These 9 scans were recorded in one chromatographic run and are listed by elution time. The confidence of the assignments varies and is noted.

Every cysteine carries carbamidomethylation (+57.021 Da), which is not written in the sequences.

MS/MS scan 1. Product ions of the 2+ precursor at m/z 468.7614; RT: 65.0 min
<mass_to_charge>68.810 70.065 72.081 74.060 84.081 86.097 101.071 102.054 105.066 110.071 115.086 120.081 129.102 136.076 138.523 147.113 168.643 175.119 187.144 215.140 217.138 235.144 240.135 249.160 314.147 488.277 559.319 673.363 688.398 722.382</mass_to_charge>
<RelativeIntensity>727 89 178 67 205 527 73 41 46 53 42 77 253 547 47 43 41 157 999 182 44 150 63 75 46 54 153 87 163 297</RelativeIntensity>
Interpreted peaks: y1 (147.113), y5 (488.277), y6 (559.319), y7 (722.382), b2 (215.140), y1-H2O (129.102), a1 (74.060), a2 (187.144), internal AGNA (314.147), imm V (72.081), imm K-NH3 (84.081), imm L/I (86.097), imm Y (136.076)
Leading candidate: TLYAGNAVK (likely)

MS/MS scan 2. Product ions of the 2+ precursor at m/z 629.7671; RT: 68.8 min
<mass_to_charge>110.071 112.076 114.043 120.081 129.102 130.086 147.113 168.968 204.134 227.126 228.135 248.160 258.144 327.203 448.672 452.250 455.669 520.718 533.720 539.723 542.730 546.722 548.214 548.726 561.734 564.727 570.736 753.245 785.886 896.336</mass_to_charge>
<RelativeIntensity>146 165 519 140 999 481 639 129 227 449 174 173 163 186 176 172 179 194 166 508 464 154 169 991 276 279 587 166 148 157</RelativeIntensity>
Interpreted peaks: -
Leading candidate: none found

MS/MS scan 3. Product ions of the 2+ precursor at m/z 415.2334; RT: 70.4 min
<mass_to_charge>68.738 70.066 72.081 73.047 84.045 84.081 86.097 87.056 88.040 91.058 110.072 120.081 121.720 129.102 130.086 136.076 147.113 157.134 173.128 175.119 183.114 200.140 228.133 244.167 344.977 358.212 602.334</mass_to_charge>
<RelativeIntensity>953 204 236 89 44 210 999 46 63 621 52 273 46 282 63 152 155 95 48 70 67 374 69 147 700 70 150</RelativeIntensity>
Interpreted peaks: y1 (147.113), y2 (244.167), y3 (358.212), y5 (602.334), b2 (228.133), y1-H2O (129.102), y1-NH3 (130.086), a1 (87.056), a2 (200.140), imm P (70.066), imm K-NH3 (84.081), imm L/I (86.097)
Leading candidate: NIMINPK (likely)

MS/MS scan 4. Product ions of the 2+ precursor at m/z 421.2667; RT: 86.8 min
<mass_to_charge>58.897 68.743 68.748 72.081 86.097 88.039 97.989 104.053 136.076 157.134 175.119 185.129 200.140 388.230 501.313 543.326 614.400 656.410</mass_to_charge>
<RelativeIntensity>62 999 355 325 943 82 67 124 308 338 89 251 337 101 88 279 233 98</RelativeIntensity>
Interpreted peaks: y1 (175.119), y4 (388.230), y5 (501.313), y6 (614.400), a2 (200.140), imm V (72.081), imm L/I (86.097)
Leading candidate: NLILGGVR (very likely)
Backbone bonds with an ion: 4 of 7
From protein: E1 ubiquitin-activating enzyme (uba-1, Q27481)
Position in protein: 143-150

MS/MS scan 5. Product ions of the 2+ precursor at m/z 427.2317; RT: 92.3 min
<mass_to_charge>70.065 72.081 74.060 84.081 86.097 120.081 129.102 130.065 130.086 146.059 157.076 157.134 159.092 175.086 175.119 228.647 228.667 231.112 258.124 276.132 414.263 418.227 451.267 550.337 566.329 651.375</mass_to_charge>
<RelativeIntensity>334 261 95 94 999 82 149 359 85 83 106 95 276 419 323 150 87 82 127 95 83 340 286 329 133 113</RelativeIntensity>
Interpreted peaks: -
Leading candidate: unknown

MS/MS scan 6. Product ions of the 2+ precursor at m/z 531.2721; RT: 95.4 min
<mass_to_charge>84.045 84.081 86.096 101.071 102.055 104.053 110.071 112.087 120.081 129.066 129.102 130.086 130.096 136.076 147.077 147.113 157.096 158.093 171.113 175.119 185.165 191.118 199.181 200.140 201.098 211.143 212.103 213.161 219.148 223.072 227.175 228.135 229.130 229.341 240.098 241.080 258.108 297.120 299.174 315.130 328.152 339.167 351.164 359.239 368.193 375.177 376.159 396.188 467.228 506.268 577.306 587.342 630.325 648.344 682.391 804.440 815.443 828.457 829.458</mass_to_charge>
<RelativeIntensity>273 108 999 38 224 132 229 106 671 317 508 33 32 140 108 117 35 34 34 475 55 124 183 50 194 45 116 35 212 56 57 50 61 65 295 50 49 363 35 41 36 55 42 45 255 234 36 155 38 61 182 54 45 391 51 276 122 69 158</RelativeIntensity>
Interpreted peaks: -
Leading candidate: no reliable match

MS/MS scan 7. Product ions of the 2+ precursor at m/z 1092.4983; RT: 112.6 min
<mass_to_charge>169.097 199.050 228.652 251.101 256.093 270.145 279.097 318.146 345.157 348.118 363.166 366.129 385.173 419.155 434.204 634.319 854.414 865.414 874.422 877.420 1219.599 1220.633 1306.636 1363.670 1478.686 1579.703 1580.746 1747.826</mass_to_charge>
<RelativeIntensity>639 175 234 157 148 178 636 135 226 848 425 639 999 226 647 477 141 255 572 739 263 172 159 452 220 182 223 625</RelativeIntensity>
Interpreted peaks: -
Leading candidate: no reliable match

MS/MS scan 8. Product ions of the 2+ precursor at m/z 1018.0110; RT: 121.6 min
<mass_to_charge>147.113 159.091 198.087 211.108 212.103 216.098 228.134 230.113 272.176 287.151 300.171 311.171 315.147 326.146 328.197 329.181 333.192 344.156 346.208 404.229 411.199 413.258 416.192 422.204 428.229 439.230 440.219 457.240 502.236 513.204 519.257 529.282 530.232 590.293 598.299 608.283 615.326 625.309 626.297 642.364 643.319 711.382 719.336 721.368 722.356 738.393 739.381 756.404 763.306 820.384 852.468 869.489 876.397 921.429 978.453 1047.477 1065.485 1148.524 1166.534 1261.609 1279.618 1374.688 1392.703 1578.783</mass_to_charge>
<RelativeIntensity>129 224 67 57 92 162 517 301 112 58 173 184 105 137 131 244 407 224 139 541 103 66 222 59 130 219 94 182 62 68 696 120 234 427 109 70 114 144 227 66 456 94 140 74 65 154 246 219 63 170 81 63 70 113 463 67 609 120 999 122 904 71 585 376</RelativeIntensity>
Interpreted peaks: -
Leading candidate: unidentified

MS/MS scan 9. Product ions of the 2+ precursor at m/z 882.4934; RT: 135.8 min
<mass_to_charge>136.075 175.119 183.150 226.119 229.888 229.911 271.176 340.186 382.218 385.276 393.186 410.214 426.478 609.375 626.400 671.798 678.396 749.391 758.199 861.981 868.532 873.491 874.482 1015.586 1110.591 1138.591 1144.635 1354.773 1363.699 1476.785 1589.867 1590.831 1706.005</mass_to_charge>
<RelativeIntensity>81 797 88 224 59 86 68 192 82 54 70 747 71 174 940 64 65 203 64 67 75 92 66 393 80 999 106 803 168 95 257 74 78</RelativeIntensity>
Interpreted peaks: -
Leading candidate: unknown

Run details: The biological material was derived from Caenorhabditis elegans. Conditions of this sample: material: whole animals, neuronal proteins labelled by TurboID; genotype: pan-neuronal pkc-1(A160E) gain of function; pan-neuronal TurboID; time: young adult; extract: streptavidin-enriched proteins, total peptides. The peptides result from digestion with trypsin. Measured on Q Exactive HF (HCD).